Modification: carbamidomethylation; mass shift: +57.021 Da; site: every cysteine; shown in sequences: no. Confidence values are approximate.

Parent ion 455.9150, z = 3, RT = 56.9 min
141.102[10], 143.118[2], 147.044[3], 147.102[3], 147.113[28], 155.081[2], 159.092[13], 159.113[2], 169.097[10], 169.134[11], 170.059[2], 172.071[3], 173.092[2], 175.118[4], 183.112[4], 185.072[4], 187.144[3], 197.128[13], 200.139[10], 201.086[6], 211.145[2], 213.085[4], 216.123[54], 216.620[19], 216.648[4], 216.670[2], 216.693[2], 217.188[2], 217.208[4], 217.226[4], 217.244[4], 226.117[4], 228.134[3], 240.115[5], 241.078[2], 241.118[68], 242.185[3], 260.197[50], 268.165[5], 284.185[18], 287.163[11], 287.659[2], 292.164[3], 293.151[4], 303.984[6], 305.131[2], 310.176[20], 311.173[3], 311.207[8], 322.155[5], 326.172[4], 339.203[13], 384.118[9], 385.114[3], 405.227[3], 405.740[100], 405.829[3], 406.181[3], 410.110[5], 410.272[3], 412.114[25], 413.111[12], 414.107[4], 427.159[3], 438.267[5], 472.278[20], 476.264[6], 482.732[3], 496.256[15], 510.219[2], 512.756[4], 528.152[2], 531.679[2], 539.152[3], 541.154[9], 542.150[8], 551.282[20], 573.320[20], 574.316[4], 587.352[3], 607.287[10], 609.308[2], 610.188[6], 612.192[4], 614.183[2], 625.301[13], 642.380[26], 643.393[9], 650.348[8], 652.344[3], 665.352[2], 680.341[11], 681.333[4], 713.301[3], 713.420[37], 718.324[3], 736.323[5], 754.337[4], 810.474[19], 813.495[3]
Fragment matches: {"175.118": "y1", "287.163": "y5^2", "405.227": "y3", "472.278": "y9^2", "476.264": "y4", "573.320": "y5", "609.308": "b6", "652.344": "a7", "680.341": "b7"}
Suggested sequence: VEHGSVALPAVMR - good, 90%
PTMs: none; Elemental formula: C59H100N18O17S; Precursor error: -0.2 ppm; Share of listed intensity explained: 8%; Backbone bonds with an ion: 7 of 12; Protein match: Talin 2 (TLN2, F1MQI1); Species: Bos taurus; Residues the ladder does not order: V1-G4, S5-V6, V11-M12
Likely also present: VPAGLPDLK, 2+, precursor 455.27. Ions: y1 147.113, b2 197.128, y2 260.197, b3 268.165, y6 642.380, y7 713.420, y8 810.474

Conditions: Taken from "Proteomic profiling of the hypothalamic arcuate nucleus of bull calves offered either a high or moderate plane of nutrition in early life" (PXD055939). Source organism: Bos taurus. Experimental condition: material: hypothalamic arcuate nucleus. Proteins were subjected to digestion with trypsin. Instrument: Q Exactive HF; fragmentation: HCD.